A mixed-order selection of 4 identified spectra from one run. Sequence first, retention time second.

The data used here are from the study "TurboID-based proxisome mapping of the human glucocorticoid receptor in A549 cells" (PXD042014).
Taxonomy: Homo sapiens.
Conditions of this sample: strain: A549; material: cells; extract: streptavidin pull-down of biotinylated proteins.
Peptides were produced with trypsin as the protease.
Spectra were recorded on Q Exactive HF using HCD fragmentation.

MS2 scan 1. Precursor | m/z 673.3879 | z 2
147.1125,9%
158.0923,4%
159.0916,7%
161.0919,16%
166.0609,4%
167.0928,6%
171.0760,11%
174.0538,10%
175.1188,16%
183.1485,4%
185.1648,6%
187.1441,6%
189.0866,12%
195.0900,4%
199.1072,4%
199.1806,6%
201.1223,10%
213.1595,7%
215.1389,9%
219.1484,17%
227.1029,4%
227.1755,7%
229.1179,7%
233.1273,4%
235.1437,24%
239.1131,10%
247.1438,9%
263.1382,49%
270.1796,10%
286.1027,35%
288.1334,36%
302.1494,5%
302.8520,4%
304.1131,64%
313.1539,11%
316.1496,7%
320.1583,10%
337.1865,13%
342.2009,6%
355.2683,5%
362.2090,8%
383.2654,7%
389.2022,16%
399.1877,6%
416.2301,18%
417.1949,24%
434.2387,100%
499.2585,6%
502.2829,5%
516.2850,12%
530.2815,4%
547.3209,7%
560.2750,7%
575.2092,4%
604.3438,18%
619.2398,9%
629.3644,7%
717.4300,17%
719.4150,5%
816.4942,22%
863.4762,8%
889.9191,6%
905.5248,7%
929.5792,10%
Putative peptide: TSDLIVLGLPW[Trp->Kynurenin]K
Posterior probability: 0.90
Other candidates: none close
Peaks accounted for: 147.1125 = y1 | 337.1865 = y2 | 434.2387 = y3 | 547.3209 = y4 | 604.3438 = y5 | 717.4300 = y6 | 816.4942 = y7 | 929.5792 = y8 | 189.0866 = b2 | 304.1131 = b3 | 417.1949 = b4 | 530.2815 = b5 | 320.1583 = y2-NH3 | 416.2301 = y3-H2O | 171.0760 = b2-H2O | 286.1027 = b3-H2O | 399.1877 = b4-H2O | 161.0919 = a2 | 389.2022 = a4 | 502.2829 = a5 | 185.1648 = int. IV-CO | 199.1806 = int. LI-CO | 201.1223 = int. DL-CO | 213.1595 = int. IV | 227.1755 = int. LI | 229.1179 = int. DL | 270.1796 = int. VLG | 288.1334 = int. PW[Trp->Kynurenin] | 316.1496 = int. SDL | 342.2009 = int. DLI | 383.2654 = int. IVLG | 159.0916 = imm W
Recorded at 66.7 min

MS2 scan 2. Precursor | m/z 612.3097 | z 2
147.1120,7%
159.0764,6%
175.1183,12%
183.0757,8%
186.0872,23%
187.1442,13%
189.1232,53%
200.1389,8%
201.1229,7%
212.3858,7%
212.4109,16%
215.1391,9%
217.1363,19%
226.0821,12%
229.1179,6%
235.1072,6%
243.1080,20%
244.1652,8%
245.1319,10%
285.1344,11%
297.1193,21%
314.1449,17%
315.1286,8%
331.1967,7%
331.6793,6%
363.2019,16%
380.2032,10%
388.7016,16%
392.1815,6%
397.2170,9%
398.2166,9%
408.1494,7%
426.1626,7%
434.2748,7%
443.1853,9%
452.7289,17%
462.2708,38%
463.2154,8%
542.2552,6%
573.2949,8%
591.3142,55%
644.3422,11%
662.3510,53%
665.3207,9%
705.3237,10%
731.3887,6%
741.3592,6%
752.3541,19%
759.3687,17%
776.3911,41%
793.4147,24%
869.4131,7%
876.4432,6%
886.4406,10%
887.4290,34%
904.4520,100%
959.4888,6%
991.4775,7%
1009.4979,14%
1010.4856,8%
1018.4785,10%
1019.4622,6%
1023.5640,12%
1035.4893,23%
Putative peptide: KAYVEANQMLG
Posterior probability: 0.99
Other candidates: none close
Peaks accounted for: 189.1232 = y2 | 200.1389 = b2 | 363.2019 = b3 | 462.2708 = b4 | 591.3142 = b5 | 662.3510 = b6 | 331.6793 = b6++ | 776.3911 = b7 | 388.7016 = b7++ | 904.4520 = b8 | 452.7289 = b8++ | 1035.4893 = b9 | 644.3422 = b6-H2O | 759.3687 = b7-NH3 | 886.4406 = b8-H2O | 887.4290 = b8-NH3 | 434.2748 = a4 | 186.0872 = int. AN | 201.1229 = int. VE-CO | 217.1363 = int. ML-CO | 229.1179 = int. VE | 235.1072 = int. AY | 243.1080 = int. NQ | 245.1319 = int. ML | 297.1193 = int. EAN-H2O | 314.1449 = int. ANQ | 315.1286 = int. EAN | 392.1815 = int. YVE | 443.1853 = int. EANQ | 463.2154 = int. AYVE
Recorded at 35.5 min

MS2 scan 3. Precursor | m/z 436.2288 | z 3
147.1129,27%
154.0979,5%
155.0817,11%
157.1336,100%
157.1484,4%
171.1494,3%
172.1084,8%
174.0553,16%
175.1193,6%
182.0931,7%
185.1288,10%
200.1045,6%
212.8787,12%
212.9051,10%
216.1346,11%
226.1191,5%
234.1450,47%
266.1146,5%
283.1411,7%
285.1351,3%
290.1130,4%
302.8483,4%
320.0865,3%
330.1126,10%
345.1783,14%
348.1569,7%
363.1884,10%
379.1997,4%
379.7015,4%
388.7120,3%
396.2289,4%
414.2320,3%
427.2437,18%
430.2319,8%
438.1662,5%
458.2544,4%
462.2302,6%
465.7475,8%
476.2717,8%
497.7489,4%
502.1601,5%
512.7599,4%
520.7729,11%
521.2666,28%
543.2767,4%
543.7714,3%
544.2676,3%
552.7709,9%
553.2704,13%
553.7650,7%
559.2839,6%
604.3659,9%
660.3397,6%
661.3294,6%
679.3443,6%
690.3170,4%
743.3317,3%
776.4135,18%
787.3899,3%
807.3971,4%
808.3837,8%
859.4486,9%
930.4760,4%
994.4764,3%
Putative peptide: AIQAM[Oxidation]GDKIESK
Posterior probability: 0.99
Other candidates: none close
Peaks accounted for: 147.1129 = y1 | 234.1450 = y2 | 363.1884 = y3 | 476.2717 = y4 | 604.3659 = y5 | 776.4135 = y7 | 388.7120 = y7++ | 462.2302 = y8++ | 497.7489 = y9++ | 185.1288 = b2 | 216.1346 = y2-H2O | 345.1783 = y3-H2O | 379.7015 = y7-H2O++ | 859.4486 = y8-CH4SO | 430.2319 = y8-CH4SO++ | 465.7475 = y9-CH4SO++ | 552.7709 = y10-H2O++ | 553.2704 = y10-NH3++ | 157.1336 = a2 | 172.1084 = int. QA-CO | 200.1045 = int. QA | 414.2320 = int. GDKI
Recorded at 19.2 min

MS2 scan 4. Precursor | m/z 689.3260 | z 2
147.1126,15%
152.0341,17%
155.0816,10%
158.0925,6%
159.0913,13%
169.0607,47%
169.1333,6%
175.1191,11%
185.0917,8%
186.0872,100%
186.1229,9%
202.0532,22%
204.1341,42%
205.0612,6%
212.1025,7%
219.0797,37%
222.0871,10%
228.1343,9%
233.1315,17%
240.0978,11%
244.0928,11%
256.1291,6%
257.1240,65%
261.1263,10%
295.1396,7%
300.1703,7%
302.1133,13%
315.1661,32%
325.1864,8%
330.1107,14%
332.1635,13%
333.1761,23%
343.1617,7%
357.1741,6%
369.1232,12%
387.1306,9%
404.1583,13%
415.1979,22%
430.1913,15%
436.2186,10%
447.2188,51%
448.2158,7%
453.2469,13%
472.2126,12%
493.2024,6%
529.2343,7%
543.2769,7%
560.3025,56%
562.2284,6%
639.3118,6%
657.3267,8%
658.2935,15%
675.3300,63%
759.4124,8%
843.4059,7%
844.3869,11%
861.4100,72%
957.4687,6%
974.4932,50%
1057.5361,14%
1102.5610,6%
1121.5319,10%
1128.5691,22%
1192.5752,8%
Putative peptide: GQAM[Oxidation]LWDLNEGK
Posterior probability: 0.99
Other candidates: none close
Peaks accounted for: 147.1126 = y1 | 204.1341 = y2 | 333.1761 = y3 | 447.2188 = y4 | 560.3025 = y5 | 675.3300 = y6 | 861.4100 = y7 | 974.4932 = y8 | 1121.5319 = y9 | 1192.5752 = y10 | 186.0872 = b2 | 257.1240 = b3 | 404.1583 = b4 | 186.1229 = y2-H2O | 315.1661 = y3-H2O | 430.1913 = y4-NH3 | 543.2769 = y5-NH3 | 843.4059 = y7-H2O | 844.3869 = y7-NH3 | 957.4687 = y8-NH3 | 1057.5361 = y9-CH4SO | 1128.5691 = y10-CH4SO | 169.0607 = b2-NH3 | 240.0978 = b3-NH3 | 387.1306 = b4-NH3 | 453.2469 = b5-CH4SO | 158.0925 = a2 | 657.3267 = p-CH4SO++ | 219.0797 = int. AM[Oxidation] | 228.1343 = int. LN | 233.1315 = int. M[Oxidation]L-CO | 244.0928 = int. NE | 261.1263 = int. M[Oxidation]L | 300.1703 = int. LW | 302.1133 = int. WD | 332.1635 = int. AM[Oxidation]L | 343.1617 = int. DLN | 357.1741 = int. LNE | 415.1979 = int. LWD | 562.2284 = int. M[Oxidation]LWD | 159.0913 = imm W
Recorded at 44.7 min